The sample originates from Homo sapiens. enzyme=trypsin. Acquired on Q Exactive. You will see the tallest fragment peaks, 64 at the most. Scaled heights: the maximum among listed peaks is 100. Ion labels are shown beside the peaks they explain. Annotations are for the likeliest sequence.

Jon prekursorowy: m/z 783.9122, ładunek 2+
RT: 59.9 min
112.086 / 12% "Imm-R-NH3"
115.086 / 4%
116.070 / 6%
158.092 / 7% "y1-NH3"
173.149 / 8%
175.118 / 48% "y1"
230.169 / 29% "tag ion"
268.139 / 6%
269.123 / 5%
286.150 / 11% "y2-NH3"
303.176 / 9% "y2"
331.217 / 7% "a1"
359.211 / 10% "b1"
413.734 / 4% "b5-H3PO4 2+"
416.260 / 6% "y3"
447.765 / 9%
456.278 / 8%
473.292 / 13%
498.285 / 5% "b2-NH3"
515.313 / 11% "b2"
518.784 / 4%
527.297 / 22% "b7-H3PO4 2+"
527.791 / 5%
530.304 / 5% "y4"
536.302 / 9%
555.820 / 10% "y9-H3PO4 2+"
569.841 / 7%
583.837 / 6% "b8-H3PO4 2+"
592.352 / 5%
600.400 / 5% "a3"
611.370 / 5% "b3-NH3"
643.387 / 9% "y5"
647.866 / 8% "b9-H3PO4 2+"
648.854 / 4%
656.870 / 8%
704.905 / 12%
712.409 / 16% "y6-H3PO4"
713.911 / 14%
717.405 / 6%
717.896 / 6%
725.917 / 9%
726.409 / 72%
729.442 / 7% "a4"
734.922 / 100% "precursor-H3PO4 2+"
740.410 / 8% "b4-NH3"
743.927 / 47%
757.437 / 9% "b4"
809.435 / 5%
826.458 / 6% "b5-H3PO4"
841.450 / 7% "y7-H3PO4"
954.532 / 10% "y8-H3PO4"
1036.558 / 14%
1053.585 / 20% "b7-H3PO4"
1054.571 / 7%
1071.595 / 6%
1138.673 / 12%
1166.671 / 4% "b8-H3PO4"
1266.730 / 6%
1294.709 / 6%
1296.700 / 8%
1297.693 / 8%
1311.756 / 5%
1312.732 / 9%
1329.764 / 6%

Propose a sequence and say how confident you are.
{"(tmt)-ERLES(ph)LNIQR": "99%"}

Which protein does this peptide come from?
Eukaryotic translation initiation factor 3 subunit A (EIF3A, Q14152), residues 580 to 589.

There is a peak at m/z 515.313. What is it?
Identity of m/z 515.313: b2 - the first 2 residues (ER), charge 1+.